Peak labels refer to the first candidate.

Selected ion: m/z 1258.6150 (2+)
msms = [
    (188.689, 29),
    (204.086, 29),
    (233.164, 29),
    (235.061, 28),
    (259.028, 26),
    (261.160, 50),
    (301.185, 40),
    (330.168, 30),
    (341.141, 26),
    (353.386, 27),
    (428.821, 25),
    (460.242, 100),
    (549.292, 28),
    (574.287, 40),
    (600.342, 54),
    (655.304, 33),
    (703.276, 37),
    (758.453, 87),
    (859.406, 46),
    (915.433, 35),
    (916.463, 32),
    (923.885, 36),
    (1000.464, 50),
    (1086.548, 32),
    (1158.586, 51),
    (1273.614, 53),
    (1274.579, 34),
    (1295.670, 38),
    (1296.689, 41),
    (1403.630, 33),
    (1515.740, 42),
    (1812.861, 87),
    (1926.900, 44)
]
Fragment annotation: 460.242 is y4; 574.287 is y5 +N; 859.406 is y8 +GDL; 1158.586 is y10 +WL; 1273.614 is y11 +D; 1515.740 is y13 +LE; 1812.861 is y16 +PAE; 1926.900 is y17 +N; 261.160 is b2 +LF; 233.164 is a2; 330.168 is int. LSE
Peptide candidates:
#1 LFLSENPAELEDWLGDLNPESK [0.90]
PTMs: none; Molecular formula: C113H170N26O39; Calculated mass: 2515.2118 Da; Precursor error: +1.4 ppm; Share of listed intensity explained: 42%; Bond coverage: 9 of 21; Order taken from the database: L1-F2, L3-E5, P7-E9, L10-E11, W13-L14, G15-L17, P19-K22

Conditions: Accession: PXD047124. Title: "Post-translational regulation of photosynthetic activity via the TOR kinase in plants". Source organism: Nicotiana benthamiana. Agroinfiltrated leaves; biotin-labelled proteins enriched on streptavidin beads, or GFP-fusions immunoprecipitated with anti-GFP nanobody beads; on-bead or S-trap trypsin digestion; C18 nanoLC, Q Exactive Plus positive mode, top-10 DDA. Protease: trypsin. Fragmentation: HCD.